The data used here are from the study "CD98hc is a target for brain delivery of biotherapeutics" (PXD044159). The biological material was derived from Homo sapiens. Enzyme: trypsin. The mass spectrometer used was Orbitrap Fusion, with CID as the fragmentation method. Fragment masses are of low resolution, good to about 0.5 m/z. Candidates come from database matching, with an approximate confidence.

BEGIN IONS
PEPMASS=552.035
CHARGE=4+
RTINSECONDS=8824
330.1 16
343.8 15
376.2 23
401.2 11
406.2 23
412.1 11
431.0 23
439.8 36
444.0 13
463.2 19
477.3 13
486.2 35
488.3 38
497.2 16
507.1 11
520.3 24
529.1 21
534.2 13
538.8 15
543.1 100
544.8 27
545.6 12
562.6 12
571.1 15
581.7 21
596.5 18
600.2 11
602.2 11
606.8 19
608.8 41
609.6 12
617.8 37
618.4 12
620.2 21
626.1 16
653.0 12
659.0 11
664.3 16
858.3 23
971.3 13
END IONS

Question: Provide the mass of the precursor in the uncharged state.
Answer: 2204.111 Da, obtained as 4 × (m/z − 1.00728).

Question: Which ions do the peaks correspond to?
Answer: b3 = 330.1, y1 = 376.2, b4 = 401.2, y6²⁺ = 439.8, y2 = 463.2, b9-H2O²⁺ = 477.3, b9²⁺ = 486.2, y7²⁺ = 497.2, y3 = 520.3, b5 = 529.1, a6 = 602.2, b11²⁺ = 606.8, y9-H2O²⁺ = 608.8, y9²⁺ = 617.8, b12²⁺ = 664.3, b8 = 858.3, b9 = 971.3

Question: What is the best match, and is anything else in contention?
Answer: DDVAQTDLLQIDPNFGSK[+229.1629], 99%